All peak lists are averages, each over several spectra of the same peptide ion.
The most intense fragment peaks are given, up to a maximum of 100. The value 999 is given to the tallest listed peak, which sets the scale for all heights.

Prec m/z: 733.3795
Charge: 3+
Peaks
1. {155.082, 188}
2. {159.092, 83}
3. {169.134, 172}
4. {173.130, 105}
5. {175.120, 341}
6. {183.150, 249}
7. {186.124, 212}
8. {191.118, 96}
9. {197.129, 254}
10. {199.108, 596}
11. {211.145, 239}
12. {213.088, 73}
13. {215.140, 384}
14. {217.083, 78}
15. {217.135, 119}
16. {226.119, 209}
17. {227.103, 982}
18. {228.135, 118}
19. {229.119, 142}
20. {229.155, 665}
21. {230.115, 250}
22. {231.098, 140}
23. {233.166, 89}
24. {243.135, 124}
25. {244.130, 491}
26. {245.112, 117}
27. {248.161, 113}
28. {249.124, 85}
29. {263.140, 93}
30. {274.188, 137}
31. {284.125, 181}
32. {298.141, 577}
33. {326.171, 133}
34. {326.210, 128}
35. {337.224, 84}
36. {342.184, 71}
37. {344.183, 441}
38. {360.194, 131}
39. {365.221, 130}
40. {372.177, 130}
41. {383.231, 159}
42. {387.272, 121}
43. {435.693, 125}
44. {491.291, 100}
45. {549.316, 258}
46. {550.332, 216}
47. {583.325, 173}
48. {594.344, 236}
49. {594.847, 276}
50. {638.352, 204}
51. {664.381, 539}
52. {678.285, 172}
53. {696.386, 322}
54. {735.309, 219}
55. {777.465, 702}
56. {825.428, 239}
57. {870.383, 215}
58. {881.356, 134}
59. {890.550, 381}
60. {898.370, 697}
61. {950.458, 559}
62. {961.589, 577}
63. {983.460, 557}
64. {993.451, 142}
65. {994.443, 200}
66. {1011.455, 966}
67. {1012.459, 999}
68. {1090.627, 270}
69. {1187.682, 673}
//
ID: QYRDDGYLPEALLNYLVR
Certainty: 0.99
Modifications: none | Elemental formula: C100H152N26O30 | Monoisotopic mass: 2197.1168 Da | Matched intensity: 48% | Cleavages seen: 13 of 17 | From protein: Glutamate--tRNA ligase (gltX, P04805) | Residues: 249-266
Ion assignments: 175.120 is y1, 274.188 is y2, 298.141 is int. PEA, 387.272 is y3, 550.332 is y4, 594.344 is y10²⁺, 594.847 is y10²⁺ iso1, 638.352 is int. PEALLN, 664.381 is y5, 678.285 is b5, 735.309 is b6, 777.465 is y6, 870.383 is a7, 890.550 is y7, 898.370 is b7, 961.589 is y8, 983.460 is a8, 993.451 is b8-H2O, 1011.455 is b8, 1012.459 is b8 iso1, 1090.627 is y9, 1187.682 is y10

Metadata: organism=Escherichia coli. The spectra were recorded with HCD fragmentation.